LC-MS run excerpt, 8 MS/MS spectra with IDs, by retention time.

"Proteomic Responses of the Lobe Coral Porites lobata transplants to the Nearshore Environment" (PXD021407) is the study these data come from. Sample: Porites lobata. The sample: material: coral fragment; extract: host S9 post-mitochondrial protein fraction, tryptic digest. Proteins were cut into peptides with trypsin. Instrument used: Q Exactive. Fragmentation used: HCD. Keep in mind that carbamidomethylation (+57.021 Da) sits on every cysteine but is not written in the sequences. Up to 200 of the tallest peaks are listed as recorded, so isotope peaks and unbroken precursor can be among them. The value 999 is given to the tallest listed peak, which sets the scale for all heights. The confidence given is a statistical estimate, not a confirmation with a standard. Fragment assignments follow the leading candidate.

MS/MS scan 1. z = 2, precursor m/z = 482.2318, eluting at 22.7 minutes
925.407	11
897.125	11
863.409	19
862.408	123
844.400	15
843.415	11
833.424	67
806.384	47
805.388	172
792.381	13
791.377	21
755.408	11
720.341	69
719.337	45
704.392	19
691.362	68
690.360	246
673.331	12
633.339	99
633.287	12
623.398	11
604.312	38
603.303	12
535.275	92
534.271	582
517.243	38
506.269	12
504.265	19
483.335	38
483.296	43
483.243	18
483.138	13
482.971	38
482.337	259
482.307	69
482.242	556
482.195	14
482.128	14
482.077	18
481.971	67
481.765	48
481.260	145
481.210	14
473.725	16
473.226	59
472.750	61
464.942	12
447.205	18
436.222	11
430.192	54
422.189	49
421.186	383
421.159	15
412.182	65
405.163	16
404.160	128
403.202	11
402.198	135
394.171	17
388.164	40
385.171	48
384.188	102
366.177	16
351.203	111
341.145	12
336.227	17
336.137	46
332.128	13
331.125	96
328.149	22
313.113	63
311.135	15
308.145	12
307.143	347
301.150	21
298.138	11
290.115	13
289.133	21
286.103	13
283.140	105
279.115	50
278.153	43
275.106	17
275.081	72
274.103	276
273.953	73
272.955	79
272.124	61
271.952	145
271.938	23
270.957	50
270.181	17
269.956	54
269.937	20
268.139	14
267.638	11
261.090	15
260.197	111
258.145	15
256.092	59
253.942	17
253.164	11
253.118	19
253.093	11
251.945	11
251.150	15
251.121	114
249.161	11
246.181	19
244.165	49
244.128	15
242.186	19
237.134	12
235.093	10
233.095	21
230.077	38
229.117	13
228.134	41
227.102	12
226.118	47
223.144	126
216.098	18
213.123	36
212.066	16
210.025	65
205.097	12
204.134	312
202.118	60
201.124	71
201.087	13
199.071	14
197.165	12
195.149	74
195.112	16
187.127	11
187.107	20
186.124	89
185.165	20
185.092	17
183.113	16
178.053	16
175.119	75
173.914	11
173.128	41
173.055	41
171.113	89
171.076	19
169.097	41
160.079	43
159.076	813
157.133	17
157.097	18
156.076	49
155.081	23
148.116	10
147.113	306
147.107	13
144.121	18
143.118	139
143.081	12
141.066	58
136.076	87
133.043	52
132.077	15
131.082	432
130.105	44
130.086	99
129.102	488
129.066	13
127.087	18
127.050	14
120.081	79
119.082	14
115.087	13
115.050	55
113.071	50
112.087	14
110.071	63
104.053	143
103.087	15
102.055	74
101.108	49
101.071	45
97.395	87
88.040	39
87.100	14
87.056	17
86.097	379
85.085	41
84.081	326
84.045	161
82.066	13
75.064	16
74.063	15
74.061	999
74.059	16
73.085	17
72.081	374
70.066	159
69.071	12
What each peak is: 72.081: immonium V; 73.085: immonium V M+1; 74.061: a1; 75.064: a1 M+1; 84.081: immonium K-NH3; 85.085: immonium K-NH3 M+1; 86.097: immonium L/I; 87.056: immonium N; 87.100: immonium L/I M+1; 88.040: immonium D; 101.108: immonium K; 129.102: y1-H2O; 130.086: y1-NH3; 130.105: y1-H2O M+1; 131.082: a2; 133.043: immonium C(cam); 141.066: b2-H2O; 147.113: y1; 148.116: y1 M+1; 157.097: int(GV); 159.076: b2; 160.079: b2 M+1; 173.055: int(GD); 228.134: int(IN); 230.077: int(GDG); 256.092: b3-H2O; 267.638: y4(2+); 270.181: int(GVI); 272.124: int(DGV); 274.103: b3; 275.081: int(NC); 275.106: b3 M+1; 289.133: y2-H2O; 290.115: y2-NH3; 307.143: y2; 308.145: y2 M+1; 313.113: b4-H2O; 331.125: b4; 332.128: b4 M+1; 388.164: int(INC); 402.198: a5; 403.202: a5 M+1; 404.160: y3-NH3; 405.163: y3-NH3 M+1; 412.182: b5-H2O; 421.186: y3; 422.189: y3 M+1; 430.192: b5; 473.226: parent-H2O(2+); 473.725: parent-H2O(2+) M+1; 517.243: y4-NH3; 534.271: y4; 535.275: y4 M+1; 633.339: y5; 673.331: y6-NH3; 690.360: y6; 691.362: y6 M+1; 805.388: y7; 806.384: y7 M+1; 844.400: y8-H2O; 862.408: y8; 863.409: y8 M+1
Proposed peptide: TGDGVINCK
Confidence: confident
Modifications: only the fixed ones
Order not fixed by the main ion series: none

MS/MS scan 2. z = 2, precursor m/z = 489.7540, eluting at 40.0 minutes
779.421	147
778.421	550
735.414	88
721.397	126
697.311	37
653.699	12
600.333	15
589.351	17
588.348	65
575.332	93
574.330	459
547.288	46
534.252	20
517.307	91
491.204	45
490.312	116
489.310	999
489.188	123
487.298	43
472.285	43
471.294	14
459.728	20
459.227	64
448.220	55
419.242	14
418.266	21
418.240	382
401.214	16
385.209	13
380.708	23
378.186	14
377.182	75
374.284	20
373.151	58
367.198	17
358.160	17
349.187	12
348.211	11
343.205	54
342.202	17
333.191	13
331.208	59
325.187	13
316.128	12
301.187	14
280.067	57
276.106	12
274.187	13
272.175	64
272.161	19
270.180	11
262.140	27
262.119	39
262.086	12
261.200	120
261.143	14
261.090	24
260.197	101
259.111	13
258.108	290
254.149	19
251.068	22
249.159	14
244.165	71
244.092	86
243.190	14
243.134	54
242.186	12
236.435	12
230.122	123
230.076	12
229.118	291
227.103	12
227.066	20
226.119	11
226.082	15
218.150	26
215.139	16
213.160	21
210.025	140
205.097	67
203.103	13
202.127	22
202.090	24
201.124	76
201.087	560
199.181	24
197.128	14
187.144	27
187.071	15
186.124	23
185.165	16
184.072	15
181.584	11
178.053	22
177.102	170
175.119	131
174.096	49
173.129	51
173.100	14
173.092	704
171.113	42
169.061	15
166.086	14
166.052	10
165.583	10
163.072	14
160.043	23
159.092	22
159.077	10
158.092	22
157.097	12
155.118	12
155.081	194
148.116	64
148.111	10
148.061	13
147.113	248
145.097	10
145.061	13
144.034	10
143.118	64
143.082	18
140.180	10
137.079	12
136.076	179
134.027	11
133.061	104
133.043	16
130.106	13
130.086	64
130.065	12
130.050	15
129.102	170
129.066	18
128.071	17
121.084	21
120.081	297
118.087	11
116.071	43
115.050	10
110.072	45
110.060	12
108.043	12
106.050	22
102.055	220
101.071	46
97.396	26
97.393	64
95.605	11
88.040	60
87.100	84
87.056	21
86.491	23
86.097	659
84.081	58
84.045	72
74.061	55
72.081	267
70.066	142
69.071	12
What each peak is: 72.081: immonium V; 84.045: immonium E-H2O; 102.055: immonium E; 120.081: immonium F; 121.084: immonium F M+1; 129.102: int(GV-CO); 145.061: int(SG); 157.097: int(GV); 158.092: y1-NH3; 159.077: int(EG-CO); 169.061: int(EG-H2O); 173.092: a2; 174.096: a2 M+1; 175.119: y1; 177.102: int(GF-CO); 187.071: int(EG); 201.087: b2; 202.090: b2 M+1; 205.097: int(GF); 258.108: b3; 259.111: b3 M+1; 262.119: int(GFG); 274.187: y2; 331.208: y3; 380.708: y8-H2O(2+); 401.214: y4-NH3; 418.240: y4; 419.242: y4 M+1; 517.307: y5; 574.330: y6; 575.332: y6 M+1; 721.397: y7; 778.421: y8; 779.421: y8 M+1
Proposed peptide: AEGFGVSGVR
Confidence: confident
Modifications: none
Order not fixed by the main ion series: A1-E2

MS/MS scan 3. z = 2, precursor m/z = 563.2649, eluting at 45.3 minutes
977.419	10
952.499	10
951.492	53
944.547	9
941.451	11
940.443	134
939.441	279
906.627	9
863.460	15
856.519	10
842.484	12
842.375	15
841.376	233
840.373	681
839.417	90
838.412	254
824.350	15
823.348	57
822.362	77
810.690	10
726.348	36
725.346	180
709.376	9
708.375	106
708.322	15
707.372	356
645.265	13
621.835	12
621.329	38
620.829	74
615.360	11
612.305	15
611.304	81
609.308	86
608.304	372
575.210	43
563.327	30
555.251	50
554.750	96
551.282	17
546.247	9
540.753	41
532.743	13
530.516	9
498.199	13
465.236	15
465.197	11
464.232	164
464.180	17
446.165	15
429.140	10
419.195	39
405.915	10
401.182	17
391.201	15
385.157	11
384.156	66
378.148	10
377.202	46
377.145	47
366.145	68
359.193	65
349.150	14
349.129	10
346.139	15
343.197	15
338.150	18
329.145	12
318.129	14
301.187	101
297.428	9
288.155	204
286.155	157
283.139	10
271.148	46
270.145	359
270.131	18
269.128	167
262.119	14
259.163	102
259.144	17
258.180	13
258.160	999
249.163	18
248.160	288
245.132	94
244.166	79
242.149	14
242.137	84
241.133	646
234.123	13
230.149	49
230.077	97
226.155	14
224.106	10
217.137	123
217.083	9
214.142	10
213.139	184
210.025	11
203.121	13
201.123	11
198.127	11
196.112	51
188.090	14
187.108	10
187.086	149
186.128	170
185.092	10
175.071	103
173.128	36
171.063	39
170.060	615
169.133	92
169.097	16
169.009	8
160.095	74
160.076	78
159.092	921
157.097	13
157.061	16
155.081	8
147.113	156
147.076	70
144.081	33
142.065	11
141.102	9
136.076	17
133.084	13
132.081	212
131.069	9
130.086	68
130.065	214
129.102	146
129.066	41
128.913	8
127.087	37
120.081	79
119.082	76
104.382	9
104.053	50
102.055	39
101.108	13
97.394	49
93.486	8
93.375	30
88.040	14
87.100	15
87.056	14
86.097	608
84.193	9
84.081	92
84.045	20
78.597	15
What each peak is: 84.045: immonium E-H2O; 84.081: immonium K-NH3; 87.056: immonium N; 88.040: immonium D; 101.108: immonium K; 102.055: immonium E; 120.081: immonium F; 129.102: y1-H2O; 130.086: y1-NH3; 147.113: y1; 159.092: immonium W; 160.095: immonium W M+1; 224.106: y4-NH3(2+); 230.149: y2-H2O; 248.160: y2; 249.163: y2 M+1; 258.160: a2; 259.163: a2 M+1; 286.155: b2; 318.129: int(SET); 329.145: int(VDN); 349.150: int(NFS); 359.193: y3-H2O; 377.145: int(DNF); 377.202: y3; 378.148: int(DNF) M+1; 401.182: b3; 464.180: int(DNFS); 464.232: y4; 465.197: int(FSET); 465.236: y4 M+1; 498.199: b4-NH3; 554.750: parent-NH3(2+); 555.251: parent-NH3(2+) M+1; 611.304: y5; 612.305: y5 M+1; 645.265: b5-NH3; 708.322: y6-NH3; 725.346: y6; 726.348: y6 M+1; 822.362: y7-H2O; 823.348: y7-NH3; 824.350: y7-NH3 M+1; 840.373: y7; 841.376: y7 M+1; 842.375: y7 M+2; 939.441: y8; 940.443: y8 M+1; 941.451: y8 M+2
Proposed peptide: WVDNFSETK
Confidence: confident
Modifications: none
Order not fixed by the main ion series: none
Probably co-isolated: SSLMVGSYGPK [z=2] - 175.071: b2; 244.166: y2; 288.155: b3; 301.187: y3; 419.195: b4; 551.282: y5; 608.304: y6; 707.372: y7; 838.412: y8; 951.492: y9

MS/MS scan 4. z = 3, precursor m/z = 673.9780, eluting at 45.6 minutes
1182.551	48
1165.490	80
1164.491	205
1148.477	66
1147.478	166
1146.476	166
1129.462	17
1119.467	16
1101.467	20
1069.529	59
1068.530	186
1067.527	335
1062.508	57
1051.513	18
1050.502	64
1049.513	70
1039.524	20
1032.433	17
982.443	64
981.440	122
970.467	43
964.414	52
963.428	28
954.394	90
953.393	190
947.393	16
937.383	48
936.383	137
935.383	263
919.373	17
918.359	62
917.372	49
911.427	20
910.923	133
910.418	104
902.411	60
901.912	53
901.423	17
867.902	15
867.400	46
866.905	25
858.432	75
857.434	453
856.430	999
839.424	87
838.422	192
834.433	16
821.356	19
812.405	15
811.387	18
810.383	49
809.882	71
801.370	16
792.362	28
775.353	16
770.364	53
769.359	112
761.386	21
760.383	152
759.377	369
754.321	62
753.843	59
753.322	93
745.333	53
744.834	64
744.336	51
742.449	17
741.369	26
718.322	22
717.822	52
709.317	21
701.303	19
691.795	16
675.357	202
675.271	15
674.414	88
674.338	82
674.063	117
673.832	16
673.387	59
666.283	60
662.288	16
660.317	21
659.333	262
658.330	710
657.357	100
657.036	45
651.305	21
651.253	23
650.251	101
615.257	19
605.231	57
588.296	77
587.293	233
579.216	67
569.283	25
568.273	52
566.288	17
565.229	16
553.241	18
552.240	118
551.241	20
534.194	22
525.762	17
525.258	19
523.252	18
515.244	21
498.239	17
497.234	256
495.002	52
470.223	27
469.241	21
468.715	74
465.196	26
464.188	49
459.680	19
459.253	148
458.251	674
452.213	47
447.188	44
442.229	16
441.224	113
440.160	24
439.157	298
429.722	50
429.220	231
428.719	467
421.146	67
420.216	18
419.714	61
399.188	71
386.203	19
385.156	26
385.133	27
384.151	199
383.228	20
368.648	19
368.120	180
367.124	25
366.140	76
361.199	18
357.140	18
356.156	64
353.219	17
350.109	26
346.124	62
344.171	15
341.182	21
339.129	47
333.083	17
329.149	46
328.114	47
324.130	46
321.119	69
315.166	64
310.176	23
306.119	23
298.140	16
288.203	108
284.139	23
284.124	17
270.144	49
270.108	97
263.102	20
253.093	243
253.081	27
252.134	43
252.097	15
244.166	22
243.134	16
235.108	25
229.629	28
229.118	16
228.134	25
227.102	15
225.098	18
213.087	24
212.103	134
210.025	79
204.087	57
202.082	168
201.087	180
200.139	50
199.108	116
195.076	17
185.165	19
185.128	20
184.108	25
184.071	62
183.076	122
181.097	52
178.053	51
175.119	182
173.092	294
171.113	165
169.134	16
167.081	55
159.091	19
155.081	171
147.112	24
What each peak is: 159.091: immonium W; 171.113: int(PT-CO); 173.092: a2; 175.119: y1; 181.097: int(PT-H2O); 183.076: b2-H2O; 184.071: int(SN-H2O); 184.108: int(PN-CO); 185.128: int(LA); 199.108: int(PT); 200.139: int(NL-CO); 201.087: b2; 202.082: int(SN); 212.103: int(PN); 213.087: int(DP); 225.098: int(DH-CO); 227.102: int(EP); 228.134: int(NL); 229.629: y3(2+); 252.134: int(PTA-H2O); 253.093: int(DH); 270.108: b3-H2O; 270.144: int(PTA); 284.139: int(PW); 298.140: int(AEP); 315.166: int(SNL); 324.130: int(ADH); 344.171: y2-NH3; 361.199: y2; 368.120: int(DHD); 384.151: b4-H2O; 385.133: b4-NH3; 385.156: b4-H2O M+1; 386.203: int(ASNL); 399.188: int(PTAE); 419.714: y7-H2O(2+); 420.216: y7-H2O(2+) M+1; 428.719: y7(2+); 429.220: y7(2+) M+1; 429.722: y7(2+) M+2; 439.157: int(ADHD); 440.160: int(ADHD) M+1; 441.224: y3-NH3; 442.229: y3-NH3 M+1; 458.251: y3; 459.253: y3 M+1; 464.188: int(HDPN); 497.234: b5-H2O; 498.239: b5-H2O M+1; 515.244: b5; 525.258: y9-H2O(2+); 525.762: y9-H2O(2+) M+1; 568.273: b6-H2O; 569.283: y4-H2O; 587.293: y4; 588.296: y4 M+1; 651.305: y11-H2O(2+); 658.330: y5; 659.333: y5 M+1; 701.303: b7; 717.822: y12(2+); 718.322: y12(2+) M+1; 741.369: y6-H2O; 744.336: y13-H2O(2+); 744.834: y13-NH3(2+); 745.333: y13-NH3(2+) M+1; 759.377: y6; 760.383: y6 M+1; 761.386: y6 M+2; 801.370: y14-NH3(2+); 809.882: y14(2+); 810.383: y14(2+) M+1; 838.422: y7-H2O; 839.424: y7-H2O M+1; 856.430: y7; 857.434: y7 M+1; 858.432: y7 M+2; 866.905: y15(2+); 867.400: y15(2+) M+1; 867.902: y15(2+) M+2; 901.423: y16-H2O(2+); 901.912: y16-NH3(2+); 902.411: y16-NH3(2+) M+1; 910.418: y16(2+); 910.923: y16(2+) M+1; 911.427: y16(2+) M+2; 935.383: b9-H2O; 936.383: b9-H2O M+1; 937.383: b9-H2O M+2; 953.393: b9; 954.394: b9 M+1; 970.467: y8; 1032.433: b10-H2O; 1049.513: y9-H2O; 1050.502: y9-NH3; 1051.513: y9-NH3 M+1; 1067.527: y9; 1068.530: y9 M+1; 1069.529: y9 M+2; 1146.476: b11-H2O; 1147.478: b11-H2O M+1; 1148.477: b11-H2O M+2; 1164.491: b11; 1165.490: b11 M+1; 1182.551: y10
Proposed peptide: EASNLADHDPNPTAEPWR
Confidence: confident
Modifications: none
Order not fixed by the main ion series: E1-A2

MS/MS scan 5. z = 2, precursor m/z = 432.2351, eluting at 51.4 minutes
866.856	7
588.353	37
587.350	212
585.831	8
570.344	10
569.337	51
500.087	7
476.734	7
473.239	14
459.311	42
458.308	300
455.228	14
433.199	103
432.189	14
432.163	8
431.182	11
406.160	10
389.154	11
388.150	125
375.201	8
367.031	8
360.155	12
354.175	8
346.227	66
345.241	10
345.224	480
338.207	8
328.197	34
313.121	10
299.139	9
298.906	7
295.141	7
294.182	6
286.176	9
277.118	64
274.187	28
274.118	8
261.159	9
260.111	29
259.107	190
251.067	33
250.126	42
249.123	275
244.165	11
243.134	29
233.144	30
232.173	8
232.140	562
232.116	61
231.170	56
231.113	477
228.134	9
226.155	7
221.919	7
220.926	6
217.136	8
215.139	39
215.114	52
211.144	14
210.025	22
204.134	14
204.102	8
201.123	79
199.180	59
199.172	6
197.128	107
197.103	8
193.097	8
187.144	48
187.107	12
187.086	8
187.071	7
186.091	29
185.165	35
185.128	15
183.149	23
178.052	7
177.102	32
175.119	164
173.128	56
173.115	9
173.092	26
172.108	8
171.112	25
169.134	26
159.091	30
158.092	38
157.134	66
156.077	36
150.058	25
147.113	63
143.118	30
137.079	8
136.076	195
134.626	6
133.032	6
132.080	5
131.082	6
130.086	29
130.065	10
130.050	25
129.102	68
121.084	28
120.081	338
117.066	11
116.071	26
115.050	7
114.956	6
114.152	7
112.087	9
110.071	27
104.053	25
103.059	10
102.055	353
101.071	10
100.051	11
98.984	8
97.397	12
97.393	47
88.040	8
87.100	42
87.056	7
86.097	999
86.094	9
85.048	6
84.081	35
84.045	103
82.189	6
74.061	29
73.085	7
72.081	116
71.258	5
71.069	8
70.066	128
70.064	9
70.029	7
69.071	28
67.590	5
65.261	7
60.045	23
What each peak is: 84.045: immonium E-H2O; 85.048: immonium E-H2O M+1; 86.097: immonium L/I; 87.100: immonium L/I M+1; 102.055: a1; 103.059: a1 M+1; 112.087: immonium R-NH3; 120.081: immonium F; 121.084: immonium F M+1; 143.118: int(IG-CO); 158.092: y1-NH3; 171.112: int(IG); 175.119: y1; 215.114: y2-NH3; 215.139: int(EI-CO); 232.140: y2; 233.144: y2 M+1; 243.134: int(EI); 249.123: a2; 250.126: a2 M+1; 259.107: b2-H2O; 260.111: b2-H2O M+1; 277.118: b2; 294.182: y5(2+); 328.197: y3-NH3; 345.224: y3; 346.227: y3 M+1; 388.150: b3-H2O; 389.154: b3-H2O M+1; 406.160: b3; 458.308: y4; 459.311: y4 M+1; 569.337: y5-H2O; 570.344: y5-H2O M+1; 587.350: y5; 588.353: y5 M+1
Proposed peptide: EFEIIGR
Confidence: confident
Modifications: none
Order not fixed by the main ion series: E1-F2

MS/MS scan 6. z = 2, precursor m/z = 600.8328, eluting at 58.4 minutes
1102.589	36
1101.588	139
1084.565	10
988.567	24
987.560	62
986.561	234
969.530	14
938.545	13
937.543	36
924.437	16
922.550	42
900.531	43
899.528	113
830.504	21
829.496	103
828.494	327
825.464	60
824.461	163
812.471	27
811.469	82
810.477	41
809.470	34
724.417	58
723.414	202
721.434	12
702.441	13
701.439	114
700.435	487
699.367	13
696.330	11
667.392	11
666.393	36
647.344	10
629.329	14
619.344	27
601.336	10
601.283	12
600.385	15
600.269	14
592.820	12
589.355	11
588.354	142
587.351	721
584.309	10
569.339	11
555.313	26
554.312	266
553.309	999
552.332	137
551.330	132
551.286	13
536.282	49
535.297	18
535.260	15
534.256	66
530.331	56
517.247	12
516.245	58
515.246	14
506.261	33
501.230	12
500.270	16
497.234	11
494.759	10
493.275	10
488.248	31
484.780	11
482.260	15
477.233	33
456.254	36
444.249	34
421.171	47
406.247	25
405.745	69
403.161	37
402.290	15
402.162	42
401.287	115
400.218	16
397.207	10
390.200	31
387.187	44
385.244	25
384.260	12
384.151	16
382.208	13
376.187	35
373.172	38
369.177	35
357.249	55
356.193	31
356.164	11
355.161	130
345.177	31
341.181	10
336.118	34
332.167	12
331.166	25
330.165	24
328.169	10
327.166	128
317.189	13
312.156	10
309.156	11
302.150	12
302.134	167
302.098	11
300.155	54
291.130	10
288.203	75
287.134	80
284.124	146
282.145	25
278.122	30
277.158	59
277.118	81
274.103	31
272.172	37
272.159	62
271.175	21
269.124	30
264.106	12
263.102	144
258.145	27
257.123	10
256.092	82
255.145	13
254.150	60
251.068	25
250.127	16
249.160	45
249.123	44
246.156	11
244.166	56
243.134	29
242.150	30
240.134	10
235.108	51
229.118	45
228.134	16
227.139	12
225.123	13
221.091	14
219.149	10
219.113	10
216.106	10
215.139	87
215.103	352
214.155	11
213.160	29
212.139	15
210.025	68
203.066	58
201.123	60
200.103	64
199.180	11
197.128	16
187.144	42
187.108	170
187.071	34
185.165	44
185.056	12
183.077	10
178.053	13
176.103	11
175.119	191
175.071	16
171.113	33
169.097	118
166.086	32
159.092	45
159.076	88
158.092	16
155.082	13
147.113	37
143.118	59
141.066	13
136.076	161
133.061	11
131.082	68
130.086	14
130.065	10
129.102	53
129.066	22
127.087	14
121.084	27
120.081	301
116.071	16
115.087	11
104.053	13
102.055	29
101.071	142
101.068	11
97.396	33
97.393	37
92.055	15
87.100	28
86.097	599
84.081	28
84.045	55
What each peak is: 84.045: immonium E-H2O; 86.097: immonium L/I; 87.100: immonium L/I M+1; 101.071: immonium Q; 102.055: immonium E; 131.082: int(SA-CO); 141.066: int(SA-H2O); 143.118: int(LG-CO); 158.092: y1-NH3; 159.076: int(SA); 171.113: int(LG); 175.071: int(DS-CO); 175.119: y1; 185.056: int(DS-H2O); 187.071: int(GE); 187.108: a2; 200.103: int(AQ); 203.066: int(DS); 214.155: int(QL-CO); 215.103: b2; 215.139: int(EI-CO); 216.106: b2 M+1; 225.123: int(EI-H2O); 242.150: int(QL); 243.134: int(EI); 256.092: int(DSA-H2O); 269.124: int(SAQ-H2O); 271.175: y2-NH3; 274.103: int(DSA); 282.145: int(LGE-H2O); 284.124: b3-H2O; 287.134: int(SAQ); 288.203: y2; 300.155: int(LGE); 302.134: b3; 345.177: a4; 355.161: b4-H2O; 356.164: b4-H2O M+1; 373.172: b4; 384.260: y3-NH3; 400.218: int(SAQL); 401.287: y3; 402.162: int(DSAQ); 402.290: y3 M+1; 405.745: y7-H2O(2+); 406.247: y7-H2O(2+) M+1; 484.780: y9-H2O(2+); 501.230: b5; 530.331: y4; 569.339: y5-H2O; 587.351: y5; 588.354: y5 M+1; 589.355: y5 M+2; 700.435: y6; 701.439: y6 M+1; 702.441: y6 M+2; 810.477: y7-H2O; 811.469: y7-NH3; 812.471: y7-NH3 M+1; 828.494: y7; 829.496: y7 M+1; 830.504: y7 M+2; 899.528: y8; 900.531: y8 M+1; 969.530: y9-NH3; 986.561: y9; 987.560: y9 M+1; 988.567: y9 M+2; 1084.565: y10-NH3; 1101.588: y10; 1102.589: y10 M+1
Proposed peptide: VDSAQLGEILR
Confidence: confident
Modifications: none
Order not fixed by the main ion series: none

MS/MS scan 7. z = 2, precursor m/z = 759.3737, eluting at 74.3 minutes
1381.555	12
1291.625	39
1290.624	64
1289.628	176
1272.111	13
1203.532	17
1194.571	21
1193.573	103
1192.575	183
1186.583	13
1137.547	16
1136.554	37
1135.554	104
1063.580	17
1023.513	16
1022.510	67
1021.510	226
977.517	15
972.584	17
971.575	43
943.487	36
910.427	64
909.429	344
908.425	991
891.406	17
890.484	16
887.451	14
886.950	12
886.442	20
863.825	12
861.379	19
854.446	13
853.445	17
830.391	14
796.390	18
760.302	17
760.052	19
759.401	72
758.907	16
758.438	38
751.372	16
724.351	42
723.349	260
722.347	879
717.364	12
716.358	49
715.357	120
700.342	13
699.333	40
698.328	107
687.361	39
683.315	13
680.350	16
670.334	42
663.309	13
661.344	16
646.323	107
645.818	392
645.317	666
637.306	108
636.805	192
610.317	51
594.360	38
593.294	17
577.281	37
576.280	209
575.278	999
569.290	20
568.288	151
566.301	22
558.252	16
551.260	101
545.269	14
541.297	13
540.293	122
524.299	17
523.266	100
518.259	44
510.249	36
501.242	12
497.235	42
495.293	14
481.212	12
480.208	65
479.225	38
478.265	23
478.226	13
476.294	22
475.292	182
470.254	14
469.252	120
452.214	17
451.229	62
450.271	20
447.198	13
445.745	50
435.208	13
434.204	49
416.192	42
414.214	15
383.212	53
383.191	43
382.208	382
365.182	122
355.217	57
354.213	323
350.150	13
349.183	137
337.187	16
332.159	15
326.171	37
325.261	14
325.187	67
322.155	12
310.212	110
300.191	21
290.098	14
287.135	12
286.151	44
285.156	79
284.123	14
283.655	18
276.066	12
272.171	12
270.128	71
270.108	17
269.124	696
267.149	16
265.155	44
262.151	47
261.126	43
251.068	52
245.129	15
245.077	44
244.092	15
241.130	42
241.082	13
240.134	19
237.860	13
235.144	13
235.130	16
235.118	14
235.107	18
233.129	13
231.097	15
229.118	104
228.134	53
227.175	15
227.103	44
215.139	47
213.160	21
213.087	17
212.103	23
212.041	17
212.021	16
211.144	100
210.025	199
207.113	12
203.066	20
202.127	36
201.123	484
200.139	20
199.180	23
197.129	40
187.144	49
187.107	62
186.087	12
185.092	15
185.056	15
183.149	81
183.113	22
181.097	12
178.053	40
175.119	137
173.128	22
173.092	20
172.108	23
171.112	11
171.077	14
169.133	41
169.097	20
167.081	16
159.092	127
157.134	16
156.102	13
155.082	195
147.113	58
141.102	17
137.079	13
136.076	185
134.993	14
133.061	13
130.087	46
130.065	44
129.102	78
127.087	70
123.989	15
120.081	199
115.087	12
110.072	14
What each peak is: 120.081: immonium F; 127.087: int(PG-CO); 155.082: int(PG); 159.092: immonium W; 175.119: y1; 183.149: int(LP-CO); 200.139: int(NL-CO); 201.123: a2; 202.127: a2 M+1; 211.144: int(LP); 227.103: int(PE); 228.134: int(NL); 229.118: b2; 245.129: int(FP); 262.151: y2; 269.124: int(PGN); 270.128: int(PGN) M+1; 285.156: int(GNL); 326.171: b3; 332.159: y3-NH3; 349.183: y3; 365.182: b4-H2O; 382.208: int(LPGN); 383.191: b4; 383.212: int(LPGN) M+1; 414.214: int(NLW); 478.226: y4; 479.225: b5-H2O; 480.208: b5-NH3; 481.212: b5-NH3 M+1; 497.235: b5; 558.252: y5-NH3; 568.288: int(PGNLW); 569.290: int(PGNLW) M+1; 575.278: y5; 576.280: y5 M+1; 577.281: y5 M+2; 593.294: b6-NH3; 610.317: b6; 636.805: y11-NH3(2+); 637.306: y11-NH3(2+) M+1; 645.317: y11(2+); 645.818: y11(2+) M+1; 646.323: y11(2+) M+2; 715.357: int(PGNLWF); 716.358: int(PGNLWF) M+1; 717.364: int(PGNLWF) M+2; 722.347: y6; 723.349: y6 M+1; 724.351: y6 M+2; 891.406: y7-NH3; 908.425: y7; 909.429: y7 M+1; 910.427: y7 M+2; 1021.510: y8; 1022.510: y8 M+1; 1023.513: y8 M+2; 1135.554: y9; 1136.554: y9 M+1; 1192.575: y10; 1193.573: y10 M+1; 1194.571: y10 M+2; 1289.628: y11; 1290.624: y11 M+1; 1291.625: y11 M+2
Proposed peptide: DLPGNLWFPESSR
Confidence: confident
Modifications: none
Order not fixed by the main ion series: D1-L2

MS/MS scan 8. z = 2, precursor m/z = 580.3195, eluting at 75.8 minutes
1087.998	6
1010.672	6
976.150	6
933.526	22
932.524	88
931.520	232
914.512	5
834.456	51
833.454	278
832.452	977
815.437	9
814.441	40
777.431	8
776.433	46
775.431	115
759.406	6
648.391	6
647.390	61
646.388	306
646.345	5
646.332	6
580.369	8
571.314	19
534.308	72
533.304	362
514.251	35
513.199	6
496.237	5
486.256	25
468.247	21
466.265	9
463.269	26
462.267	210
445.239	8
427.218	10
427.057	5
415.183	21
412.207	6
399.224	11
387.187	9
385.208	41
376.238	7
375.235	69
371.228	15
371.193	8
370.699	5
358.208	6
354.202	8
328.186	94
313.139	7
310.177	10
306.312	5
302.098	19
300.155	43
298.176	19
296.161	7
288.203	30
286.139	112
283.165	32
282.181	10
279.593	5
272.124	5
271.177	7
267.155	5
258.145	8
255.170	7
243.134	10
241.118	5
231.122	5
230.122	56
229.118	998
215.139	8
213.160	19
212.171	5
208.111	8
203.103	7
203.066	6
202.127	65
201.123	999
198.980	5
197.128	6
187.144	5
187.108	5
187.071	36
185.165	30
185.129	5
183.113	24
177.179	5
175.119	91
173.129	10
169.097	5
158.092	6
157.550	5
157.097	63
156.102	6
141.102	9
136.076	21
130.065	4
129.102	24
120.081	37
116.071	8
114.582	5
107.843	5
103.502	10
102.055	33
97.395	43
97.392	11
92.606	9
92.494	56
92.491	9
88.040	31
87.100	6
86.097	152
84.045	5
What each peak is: 84.045: immonium E-H2O; 86.097: immonium L/I; 87.100: immonium L/I M+1; 88.040: a1; 102.055: immonium E; 129.102: int(VG-CO); 157.097: int(VG); 158.092: y1-NH3; 175.119: y1; 185.129: int(LA); 185.165: int(LV-CO); 187.071: int(GE); 201.123: a2; 202.127: a2 M+1; 213.160: int(LV); 215.139: int(EL-CO); 229.118: b2; 230.122: b2 M+1; 243.134: int(EL); 267.155: y5(2+); 271.177: y2-NH3; 286.139: int(VGE); 288.203: y2; 300.155: int(GEL); 310.177: b3-H2O; 328.186: b3; 358.208: y3-NH3; 371.193: int(GELA); 375.235: y3; 376.238: y3 M+1; 385.208: b4; 399.224: int(LVGE); 445.239: y4-NH3; 462.267: y4; 463.269: y4 M+1; 466.265: y9(2+); 486.256: a5; 496.237: b5-H2O; 514.251: b5; 533.304: y5; 534.308: y5 M+1; 571.314: parent-H2O(2+); 646.388: y6; 647.390: y6 M+1; 648.391: y6 M+2; 775.431: y7; 776.433: y7 M+1; 777.431: y7 M+2; 814.441: y8-H2O; 832.452: y8; 833.454: y8 M+1; 834.456: y8 M+2; 931.520: y9; 932.524: y9 M+1; 933.526: y9 M+2
Proposed peptide: DLVGELASSIR
Confidence: confident
Modifications: none
Order not fixed by the main ion series: D1-L2